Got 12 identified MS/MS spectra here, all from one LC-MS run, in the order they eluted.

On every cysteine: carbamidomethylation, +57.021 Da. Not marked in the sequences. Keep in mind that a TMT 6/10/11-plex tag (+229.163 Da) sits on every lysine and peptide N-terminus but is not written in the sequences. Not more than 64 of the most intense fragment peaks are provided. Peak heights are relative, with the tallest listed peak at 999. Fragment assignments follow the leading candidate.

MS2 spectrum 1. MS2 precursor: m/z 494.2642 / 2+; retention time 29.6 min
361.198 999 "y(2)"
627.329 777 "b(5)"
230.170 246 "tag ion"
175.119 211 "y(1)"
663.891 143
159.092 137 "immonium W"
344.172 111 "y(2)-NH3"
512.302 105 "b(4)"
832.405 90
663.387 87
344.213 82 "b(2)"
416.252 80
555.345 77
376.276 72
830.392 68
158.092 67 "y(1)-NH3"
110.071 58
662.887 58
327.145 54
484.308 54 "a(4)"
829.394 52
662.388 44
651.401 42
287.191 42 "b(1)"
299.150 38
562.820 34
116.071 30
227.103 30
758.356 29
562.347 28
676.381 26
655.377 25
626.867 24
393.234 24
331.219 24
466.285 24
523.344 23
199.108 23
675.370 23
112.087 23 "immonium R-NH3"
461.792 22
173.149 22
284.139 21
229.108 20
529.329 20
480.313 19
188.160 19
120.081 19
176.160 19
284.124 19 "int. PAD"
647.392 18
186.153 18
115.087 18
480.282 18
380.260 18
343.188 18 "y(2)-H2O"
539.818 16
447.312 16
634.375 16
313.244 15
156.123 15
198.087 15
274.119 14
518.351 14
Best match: GGPADWR
Match probability: 0.98
Bond coverage: 5 of 6
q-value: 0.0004
Observed mass: 986.514 Da

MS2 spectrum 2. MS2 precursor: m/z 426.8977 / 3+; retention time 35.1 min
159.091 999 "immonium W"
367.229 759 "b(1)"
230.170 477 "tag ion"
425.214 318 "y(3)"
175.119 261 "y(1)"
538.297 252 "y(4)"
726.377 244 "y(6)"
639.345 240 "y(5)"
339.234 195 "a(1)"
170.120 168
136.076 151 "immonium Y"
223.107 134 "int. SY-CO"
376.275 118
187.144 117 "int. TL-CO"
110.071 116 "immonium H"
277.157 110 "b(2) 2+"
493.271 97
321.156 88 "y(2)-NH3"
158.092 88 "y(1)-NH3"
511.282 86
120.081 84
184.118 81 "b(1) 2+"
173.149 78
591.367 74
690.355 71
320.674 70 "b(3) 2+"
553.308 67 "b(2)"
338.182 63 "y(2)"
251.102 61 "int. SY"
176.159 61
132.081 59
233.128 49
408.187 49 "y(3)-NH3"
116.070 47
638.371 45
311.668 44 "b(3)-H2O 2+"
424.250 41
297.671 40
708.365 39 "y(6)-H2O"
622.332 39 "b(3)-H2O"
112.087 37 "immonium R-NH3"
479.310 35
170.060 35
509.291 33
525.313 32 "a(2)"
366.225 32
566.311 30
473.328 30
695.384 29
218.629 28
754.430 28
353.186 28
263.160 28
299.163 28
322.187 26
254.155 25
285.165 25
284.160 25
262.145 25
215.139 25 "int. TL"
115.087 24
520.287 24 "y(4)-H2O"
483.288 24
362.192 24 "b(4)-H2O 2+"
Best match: HWSTLSYR
Match probability: 0.99
Bond coverage: 7 of 7
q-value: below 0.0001
Observed mass: 1277.671 Da

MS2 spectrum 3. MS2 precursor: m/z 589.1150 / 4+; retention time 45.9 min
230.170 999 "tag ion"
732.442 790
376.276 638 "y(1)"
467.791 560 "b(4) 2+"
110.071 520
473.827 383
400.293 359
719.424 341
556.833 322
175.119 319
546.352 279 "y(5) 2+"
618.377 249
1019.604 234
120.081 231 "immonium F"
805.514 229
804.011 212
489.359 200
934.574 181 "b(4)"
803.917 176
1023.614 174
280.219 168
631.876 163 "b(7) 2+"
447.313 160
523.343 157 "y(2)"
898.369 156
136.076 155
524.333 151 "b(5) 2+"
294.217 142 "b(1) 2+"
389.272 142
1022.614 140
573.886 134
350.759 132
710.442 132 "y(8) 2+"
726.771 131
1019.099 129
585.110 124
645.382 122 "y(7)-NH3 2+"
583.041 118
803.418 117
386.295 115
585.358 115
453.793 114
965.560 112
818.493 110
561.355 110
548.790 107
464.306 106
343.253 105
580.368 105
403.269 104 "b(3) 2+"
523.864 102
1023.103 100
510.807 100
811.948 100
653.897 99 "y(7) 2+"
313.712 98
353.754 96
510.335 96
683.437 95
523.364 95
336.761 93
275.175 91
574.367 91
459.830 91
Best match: KFAELQSPNKFK
Match probability: 0.99
Bond coverage: 7 of 11
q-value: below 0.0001
Observed mass: 2352.431 Da

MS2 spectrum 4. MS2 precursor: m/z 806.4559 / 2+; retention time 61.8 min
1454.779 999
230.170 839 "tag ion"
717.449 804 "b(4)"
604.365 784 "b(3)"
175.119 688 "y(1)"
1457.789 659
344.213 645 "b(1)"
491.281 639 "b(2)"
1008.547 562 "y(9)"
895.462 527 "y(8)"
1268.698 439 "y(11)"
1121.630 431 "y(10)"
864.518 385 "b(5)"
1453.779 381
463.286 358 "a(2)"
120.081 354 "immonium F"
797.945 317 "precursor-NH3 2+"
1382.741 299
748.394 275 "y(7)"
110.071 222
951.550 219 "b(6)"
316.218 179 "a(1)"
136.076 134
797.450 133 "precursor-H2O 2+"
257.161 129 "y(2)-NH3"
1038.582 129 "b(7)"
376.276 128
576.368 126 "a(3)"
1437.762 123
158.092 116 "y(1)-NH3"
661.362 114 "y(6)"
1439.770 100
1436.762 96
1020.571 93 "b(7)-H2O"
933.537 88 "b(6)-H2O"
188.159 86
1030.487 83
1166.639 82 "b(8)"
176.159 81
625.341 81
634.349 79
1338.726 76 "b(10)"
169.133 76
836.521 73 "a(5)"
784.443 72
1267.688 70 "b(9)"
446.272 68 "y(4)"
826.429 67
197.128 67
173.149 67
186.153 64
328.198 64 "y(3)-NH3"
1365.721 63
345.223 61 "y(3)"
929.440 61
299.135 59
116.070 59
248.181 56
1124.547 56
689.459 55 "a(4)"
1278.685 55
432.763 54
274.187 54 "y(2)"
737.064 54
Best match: NFLLFSSQTAVR
Match probability: 0.99
Bond coverage: 11 of 11
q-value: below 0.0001
Observed mass: 1610.897 Da

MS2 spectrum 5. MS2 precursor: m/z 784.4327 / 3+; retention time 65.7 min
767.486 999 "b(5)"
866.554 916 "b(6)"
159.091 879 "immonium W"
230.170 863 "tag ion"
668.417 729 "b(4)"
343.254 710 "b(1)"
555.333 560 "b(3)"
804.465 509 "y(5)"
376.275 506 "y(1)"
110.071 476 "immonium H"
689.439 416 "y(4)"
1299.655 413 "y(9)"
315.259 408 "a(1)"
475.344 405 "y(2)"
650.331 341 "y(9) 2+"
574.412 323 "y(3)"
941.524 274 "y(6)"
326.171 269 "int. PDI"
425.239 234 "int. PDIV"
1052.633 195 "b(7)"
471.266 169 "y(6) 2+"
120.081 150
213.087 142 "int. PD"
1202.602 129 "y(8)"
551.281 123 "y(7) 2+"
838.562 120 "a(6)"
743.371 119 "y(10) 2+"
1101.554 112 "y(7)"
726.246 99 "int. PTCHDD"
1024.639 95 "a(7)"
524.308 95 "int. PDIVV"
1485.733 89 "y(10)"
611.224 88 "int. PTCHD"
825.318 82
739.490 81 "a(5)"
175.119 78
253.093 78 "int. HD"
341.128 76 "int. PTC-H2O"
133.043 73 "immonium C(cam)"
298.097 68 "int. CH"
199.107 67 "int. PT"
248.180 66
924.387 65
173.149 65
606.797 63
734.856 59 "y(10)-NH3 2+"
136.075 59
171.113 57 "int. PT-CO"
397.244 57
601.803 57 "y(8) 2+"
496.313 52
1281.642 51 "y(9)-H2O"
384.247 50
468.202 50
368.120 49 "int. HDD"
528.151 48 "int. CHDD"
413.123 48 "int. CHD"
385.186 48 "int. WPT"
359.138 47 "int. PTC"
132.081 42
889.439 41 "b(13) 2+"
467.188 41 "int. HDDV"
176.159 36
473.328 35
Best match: IPDIVVWPTCHDDVVK
Match probability: 0.99
Bond coverage: 14 of 15
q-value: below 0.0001
Observed mass: 2350.276 Da

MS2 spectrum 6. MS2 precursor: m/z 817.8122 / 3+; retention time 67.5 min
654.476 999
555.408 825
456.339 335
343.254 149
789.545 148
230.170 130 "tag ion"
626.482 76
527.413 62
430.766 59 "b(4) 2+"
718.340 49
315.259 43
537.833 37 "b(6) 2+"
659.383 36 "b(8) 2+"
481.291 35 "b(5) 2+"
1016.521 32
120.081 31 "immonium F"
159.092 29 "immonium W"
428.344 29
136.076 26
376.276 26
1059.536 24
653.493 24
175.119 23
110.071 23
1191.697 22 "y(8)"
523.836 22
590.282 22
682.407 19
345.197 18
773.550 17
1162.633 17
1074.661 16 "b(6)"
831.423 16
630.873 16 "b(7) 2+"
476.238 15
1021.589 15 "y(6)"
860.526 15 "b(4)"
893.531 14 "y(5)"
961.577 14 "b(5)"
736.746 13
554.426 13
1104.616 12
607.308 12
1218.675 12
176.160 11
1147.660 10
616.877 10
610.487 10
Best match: KSADTLWGIQKELQF
Match probability: 0.90
Bond coverage: 7 of 14
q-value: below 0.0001
Observed mass: 2450.415 Da

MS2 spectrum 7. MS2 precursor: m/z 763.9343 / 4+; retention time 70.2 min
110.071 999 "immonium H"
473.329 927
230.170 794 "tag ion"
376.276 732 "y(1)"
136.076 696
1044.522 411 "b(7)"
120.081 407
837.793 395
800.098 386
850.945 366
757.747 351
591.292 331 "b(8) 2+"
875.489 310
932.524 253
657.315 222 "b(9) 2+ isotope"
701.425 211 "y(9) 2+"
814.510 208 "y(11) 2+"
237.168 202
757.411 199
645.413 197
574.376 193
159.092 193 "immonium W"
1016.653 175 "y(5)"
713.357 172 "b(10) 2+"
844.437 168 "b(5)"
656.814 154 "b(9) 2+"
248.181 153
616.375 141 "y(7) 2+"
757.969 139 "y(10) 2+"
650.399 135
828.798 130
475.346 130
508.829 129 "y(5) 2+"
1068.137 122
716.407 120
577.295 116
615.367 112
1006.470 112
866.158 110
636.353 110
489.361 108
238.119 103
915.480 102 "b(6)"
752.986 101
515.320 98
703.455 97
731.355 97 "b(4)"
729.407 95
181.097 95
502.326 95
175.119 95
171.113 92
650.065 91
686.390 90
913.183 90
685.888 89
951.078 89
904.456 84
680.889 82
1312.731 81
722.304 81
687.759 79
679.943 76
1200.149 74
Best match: EEGWLAEHMLILGITNPEGKK
Match probability: 0.99
Bond coverage: 12 of 20
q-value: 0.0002
Observed mass: 3051.708 Da

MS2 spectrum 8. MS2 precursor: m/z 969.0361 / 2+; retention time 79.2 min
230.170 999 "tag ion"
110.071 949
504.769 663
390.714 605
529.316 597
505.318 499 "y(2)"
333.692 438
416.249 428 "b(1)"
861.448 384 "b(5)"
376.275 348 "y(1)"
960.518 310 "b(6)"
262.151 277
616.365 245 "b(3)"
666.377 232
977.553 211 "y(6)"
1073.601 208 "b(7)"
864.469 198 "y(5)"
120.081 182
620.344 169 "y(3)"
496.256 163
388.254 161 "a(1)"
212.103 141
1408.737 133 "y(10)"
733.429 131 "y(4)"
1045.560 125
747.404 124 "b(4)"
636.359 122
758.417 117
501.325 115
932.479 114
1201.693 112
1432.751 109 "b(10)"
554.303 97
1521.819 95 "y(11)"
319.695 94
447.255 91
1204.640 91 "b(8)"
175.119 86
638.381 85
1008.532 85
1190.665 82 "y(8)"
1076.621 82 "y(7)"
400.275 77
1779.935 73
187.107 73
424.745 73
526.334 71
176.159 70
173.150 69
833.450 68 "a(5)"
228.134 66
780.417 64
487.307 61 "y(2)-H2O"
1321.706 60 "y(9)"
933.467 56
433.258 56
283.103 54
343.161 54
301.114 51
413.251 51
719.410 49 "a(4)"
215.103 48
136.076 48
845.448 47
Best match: WLSMNVLMLDEK
Match probability: 0.99
Bond coverage: 11 of 11
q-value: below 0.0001
Observed mass: 1936.058 Da

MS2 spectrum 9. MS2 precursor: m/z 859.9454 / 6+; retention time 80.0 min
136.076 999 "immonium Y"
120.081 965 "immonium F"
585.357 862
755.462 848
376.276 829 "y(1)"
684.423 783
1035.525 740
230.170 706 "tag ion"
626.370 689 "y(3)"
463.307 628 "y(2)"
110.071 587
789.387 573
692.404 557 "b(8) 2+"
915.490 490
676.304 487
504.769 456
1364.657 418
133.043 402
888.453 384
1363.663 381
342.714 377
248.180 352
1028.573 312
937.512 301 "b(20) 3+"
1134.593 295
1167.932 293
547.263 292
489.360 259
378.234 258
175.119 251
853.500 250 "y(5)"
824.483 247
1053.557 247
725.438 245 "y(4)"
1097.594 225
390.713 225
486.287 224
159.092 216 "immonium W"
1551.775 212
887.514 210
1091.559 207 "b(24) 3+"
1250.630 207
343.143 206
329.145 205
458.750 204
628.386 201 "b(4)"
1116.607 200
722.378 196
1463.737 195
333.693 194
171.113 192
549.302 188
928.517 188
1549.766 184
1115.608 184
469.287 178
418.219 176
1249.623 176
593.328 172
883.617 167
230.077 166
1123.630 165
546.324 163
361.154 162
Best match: ALVDKWPDFNTVVVRPQEQEMTDDLDFYINTYQVYSK
Match probability: 0.90
Bond coverage: 9 of 36
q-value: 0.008
Observed mass: 5153.629 Da

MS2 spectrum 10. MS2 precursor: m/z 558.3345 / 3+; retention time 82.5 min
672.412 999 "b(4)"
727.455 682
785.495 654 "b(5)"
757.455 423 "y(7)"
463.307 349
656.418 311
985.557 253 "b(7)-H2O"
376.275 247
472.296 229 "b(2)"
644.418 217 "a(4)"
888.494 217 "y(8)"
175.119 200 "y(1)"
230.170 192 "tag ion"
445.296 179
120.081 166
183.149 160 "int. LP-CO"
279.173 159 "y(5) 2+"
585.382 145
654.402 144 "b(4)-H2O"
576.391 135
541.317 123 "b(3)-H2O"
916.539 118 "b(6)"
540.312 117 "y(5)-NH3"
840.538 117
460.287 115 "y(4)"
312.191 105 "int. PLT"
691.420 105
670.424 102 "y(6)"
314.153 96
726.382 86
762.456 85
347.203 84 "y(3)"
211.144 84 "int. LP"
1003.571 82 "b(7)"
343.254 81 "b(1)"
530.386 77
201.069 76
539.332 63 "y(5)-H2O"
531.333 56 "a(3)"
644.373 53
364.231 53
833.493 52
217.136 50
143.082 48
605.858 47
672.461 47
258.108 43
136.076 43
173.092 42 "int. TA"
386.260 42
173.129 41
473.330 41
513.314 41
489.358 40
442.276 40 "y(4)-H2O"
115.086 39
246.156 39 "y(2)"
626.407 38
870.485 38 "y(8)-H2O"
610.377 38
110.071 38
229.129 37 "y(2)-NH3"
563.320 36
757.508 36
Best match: IESILMSLPLTAR
Match probability: 0.99
Bond coverage: 11 of 12
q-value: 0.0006
Observed mass: 1671.982 Da

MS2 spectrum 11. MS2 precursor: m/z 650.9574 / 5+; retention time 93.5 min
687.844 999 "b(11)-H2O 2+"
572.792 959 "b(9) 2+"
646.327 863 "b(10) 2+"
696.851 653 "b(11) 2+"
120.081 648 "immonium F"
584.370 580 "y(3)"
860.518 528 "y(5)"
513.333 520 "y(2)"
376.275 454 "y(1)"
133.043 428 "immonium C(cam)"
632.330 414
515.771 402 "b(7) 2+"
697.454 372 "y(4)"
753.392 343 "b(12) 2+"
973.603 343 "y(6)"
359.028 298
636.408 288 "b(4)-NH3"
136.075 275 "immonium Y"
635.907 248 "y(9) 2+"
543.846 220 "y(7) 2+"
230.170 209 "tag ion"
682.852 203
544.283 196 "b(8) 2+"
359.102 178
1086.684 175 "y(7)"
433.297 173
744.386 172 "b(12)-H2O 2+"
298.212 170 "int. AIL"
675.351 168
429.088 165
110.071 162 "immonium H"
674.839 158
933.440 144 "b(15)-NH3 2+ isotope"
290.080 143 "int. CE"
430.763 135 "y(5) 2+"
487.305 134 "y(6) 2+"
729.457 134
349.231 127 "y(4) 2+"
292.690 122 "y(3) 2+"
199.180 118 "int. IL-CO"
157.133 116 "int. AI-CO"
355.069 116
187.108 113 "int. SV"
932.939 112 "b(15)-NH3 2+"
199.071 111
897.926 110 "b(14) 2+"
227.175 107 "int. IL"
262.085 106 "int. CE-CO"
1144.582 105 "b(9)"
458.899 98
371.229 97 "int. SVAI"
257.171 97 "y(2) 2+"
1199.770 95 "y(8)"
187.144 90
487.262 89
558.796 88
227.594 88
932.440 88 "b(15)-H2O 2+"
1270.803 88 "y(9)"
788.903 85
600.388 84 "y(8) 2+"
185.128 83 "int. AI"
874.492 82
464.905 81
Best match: RVPAMMDGGFTLCESVAILLYLAHK
Match probability: 0.99
Bond coverage: 16 of 24
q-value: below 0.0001
Observed mass: 3249.751 Da

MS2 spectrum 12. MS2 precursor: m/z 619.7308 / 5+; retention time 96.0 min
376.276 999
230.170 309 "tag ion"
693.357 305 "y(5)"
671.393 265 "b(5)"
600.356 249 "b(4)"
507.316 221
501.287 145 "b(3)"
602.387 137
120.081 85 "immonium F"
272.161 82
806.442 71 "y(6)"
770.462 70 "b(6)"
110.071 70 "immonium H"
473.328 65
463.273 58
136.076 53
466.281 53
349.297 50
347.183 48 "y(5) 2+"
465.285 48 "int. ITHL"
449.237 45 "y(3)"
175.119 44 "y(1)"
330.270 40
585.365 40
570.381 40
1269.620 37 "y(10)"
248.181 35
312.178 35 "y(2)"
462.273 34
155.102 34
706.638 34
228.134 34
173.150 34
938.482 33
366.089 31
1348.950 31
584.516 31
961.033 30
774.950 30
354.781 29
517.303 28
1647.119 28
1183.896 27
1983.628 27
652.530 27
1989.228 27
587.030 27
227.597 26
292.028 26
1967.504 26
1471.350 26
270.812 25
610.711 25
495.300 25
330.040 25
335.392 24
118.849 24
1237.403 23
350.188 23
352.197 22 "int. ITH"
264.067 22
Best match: AAEVAVQSGATFITHLFNAMLPFHHR
Match probability: 0.90
Bond coverage: 10 of 25
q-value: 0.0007
Observed mass: 3093.618 Da

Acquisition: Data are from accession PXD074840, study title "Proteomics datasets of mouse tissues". Species sampled: Mus musculus. The sample: strain: C57BL/6N; sex: male and female mixed in TMT set. Proteolysis: trypsin. Instrument = Orbitrap Exploris 240; fragmentation = HCD.